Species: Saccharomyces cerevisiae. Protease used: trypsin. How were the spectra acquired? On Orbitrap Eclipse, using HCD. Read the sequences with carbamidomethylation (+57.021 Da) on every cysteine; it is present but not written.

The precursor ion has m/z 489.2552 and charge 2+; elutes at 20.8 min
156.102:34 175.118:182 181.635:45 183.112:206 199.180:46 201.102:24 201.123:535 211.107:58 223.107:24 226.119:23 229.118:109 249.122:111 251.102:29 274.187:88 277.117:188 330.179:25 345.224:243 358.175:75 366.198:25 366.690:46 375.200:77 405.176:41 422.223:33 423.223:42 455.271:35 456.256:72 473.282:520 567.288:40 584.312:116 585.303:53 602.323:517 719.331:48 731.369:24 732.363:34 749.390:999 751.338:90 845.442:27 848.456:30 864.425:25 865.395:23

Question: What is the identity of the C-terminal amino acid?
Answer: R (arginine).

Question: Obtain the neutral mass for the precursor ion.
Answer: Neutral mass = 2 × (m/z − 1.00728) = 976.496 Da.

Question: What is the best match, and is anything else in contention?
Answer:
1. EVFEQAVR, probability 0.99

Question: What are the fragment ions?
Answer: 175.118: y1, 201.123: a2, 211.107: b2-H2O, 229.118: b2, 249.122: int(FE-CO), 274.187: y2, 277.117: int(FE), 345.224: y3, 358.175: b3-H2O, 366.198: y6-H2O^2+, 366.690: y6-NH3^2+, 375.200: y6^2+, 405.176: int(FEQ), 455.271: y4-H2O, 456.256: y4-NH3, 473.282: y4, 584.312: y5-H2O, 585.303: y5-NH3, 602.323: y5, 732.363: y6-NH3, 749.390: y6, 848.456: y7

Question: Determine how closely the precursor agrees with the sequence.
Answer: Against the calculated m/z of 489.2562, the error is -2.0 ppm.

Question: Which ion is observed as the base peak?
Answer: At m/z 749.390 the ion is y6, which denotes the last 6 residues (FEQAVR), charge 1+.

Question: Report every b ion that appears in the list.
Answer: b2.

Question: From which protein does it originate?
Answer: GTP-binding protein RHO5 (RHO5, P53879), residues 208 to 215.